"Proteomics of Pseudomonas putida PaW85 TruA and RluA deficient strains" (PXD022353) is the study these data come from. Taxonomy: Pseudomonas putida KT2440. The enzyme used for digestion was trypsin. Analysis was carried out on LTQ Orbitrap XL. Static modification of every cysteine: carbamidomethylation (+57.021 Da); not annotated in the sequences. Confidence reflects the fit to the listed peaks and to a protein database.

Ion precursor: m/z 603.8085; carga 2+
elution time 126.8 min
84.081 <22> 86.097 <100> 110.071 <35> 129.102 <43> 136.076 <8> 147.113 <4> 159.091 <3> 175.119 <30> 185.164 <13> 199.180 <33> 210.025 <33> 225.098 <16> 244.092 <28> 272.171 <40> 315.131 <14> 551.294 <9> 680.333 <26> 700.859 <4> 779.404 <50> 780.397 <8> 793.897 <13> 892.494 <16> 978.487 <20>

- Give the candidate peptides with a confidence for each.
  GDAALVEFTQR (99%)

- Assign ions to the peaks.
  86.097: immonium L/I | 175.119: y(1) | 244.092: b(3) | 315.131: b(4) | 551.294: y(4) | 680.333: y(5) | 779.404: y(6) | 892.494: y(7)

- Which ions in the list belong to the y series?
  y1, y4, y5, y6 and y7.